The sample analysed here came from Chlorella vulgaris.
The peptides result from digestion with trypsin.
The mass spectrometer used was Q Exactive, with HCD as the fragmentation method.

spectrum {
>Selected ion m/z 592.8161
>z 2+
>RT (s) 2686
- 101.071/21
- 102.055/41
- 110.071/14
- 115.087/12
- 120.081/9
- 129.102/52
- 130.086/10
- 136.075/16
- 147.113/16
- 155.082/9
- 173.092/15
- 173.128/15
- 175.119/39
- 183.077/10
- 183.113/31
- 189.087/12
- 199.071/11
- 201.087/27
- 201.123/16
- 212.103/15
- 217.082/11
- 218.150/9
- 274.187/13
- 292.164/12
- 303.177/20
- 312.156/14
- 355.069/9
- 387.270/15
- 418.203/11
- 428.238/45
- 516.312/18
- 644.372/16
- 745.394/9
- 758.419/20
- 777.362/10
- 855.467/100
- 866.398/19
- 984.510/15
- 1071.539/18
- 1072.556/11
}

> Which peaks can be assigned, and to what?
175.119  y1
274.187  y2
387.270  y3
516.312  y4
644.372  y5
758.419  y6
855.467  y7
428.238  y7^2
984.510  y8
1071.539  y9
201.123  b2
183.113  b2-18
312.156  b3-18
173.128  a2
189.087  int. SE-28
199.071  int. SE-18
212.103  int. PN
217.082  int. SE
101.071  immonium Q
102.055  immonium E

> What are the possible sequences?
1. LSEPNQELVR (confidence 0.99)